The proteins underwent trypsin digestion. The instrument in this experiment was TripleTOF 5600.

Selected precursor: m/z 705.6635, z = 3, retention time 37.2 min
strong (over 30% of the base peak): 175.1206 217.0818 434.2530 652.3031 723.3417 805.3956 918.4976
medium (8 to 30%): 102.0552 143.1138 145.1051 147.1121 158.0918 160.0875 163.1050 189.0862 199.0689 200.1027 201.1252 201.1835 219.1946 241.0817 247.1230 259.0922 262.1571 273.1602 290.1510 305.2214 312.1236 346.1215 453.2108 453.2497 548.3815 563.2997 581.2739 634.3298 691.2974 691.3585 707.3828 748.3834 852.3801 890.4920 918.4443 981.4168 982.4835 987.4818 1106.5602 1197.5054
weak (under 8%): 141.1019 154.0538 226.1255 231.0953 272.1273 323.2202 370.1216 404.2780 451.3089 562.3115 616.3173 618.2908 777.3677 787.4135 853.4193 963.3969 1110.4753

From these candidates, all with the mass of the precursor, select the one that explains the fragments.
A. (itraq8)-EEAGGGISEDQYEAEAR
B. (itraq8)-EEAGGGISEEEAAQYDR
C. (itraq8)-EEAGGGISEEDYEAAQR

Candidate B.

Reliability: 99%
Fragment annotation:
imm(E)	102.0552
y1-NH3	158.0918
y1	175.1206
internal SE-CO	189.0862
internal AQ	200.1027
internal IS	201.1252
internal SE	217.0818
internal EE-H2O	241.0817
internal EE	259.0922
internal EAA	272.1273
y2	290.1510
b1	434.2530
y3	453.2108
b2	563.2997
y4	581.2739
b3-H2O	616.3173
b3	634.3298
y5	652.3031
b4	691.3585
y6	723.3417
b5	748.3834
b6	805.3956
y7	852.3801
a7	890.4920
b7	918.4976
y8	981.4168
y9	1110.4753
y10	1197.5054